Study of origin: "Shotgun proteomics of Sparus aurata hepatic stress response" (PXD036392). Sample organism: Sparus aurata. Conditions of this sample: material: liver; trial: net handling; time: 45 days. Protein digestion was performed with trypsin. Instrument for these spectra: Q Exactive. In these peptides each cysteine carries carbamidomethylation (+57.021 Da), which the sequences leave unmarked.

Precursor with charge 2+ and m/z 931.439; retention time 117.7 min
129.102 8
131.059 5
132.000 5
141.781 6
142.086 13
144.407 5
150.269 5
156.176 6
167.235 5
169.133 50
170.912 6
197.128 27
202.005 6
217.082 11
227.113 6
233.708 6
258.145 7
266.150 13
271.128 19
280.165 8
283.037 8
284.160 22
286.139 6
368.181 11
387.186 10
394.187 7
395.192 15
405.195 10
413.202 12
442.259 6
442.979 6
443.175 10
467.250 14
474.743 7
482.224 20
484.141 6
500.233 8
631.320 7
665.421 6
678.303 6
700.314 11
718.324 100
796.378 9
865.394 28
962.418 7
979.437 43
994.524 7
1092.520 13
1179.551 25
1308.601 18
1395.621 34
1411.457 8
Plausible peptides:
1) (+42.01)-VEPVSESINFPSEEEK - 0.99
Elemental formula: C81H124N18O32; Theoretical neutral mass: 1860.8629 Da; Intensity explained: 74%; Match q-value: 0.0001; Protein match: Isoleucine--tRNA ligase, cytoplasmic (IARS1, A0A671U5C9); Protein positions: 28-43; Neutral mass: 1860.863 Da; Order not shown by the fragments: P11-E13, E14-K16
Peak labels: y3 (405.20), y6 (718.32), y7 (865.39), y8 (979.44), y9 (1092.52), y10 (1179.55), y11 (1308.60), y12 (1395.62), y14 2+ (796.38), b1 (142.09), b2 (271.13), b3 (368.18), b4 (467.25), y1-H2O (129.10), y2-H2O (258.15), y3-H2O (387.19), y6-H2O (700.31), y8-NH3 (962.42), internal PV-CO (169.13), internal PV (197.13), internal SE (217.08), internal PVS-H2O (266.15), internal PVS (284.16), internal EPVS (413.20), internal PSEE (443.18), internal PVSES (500.23)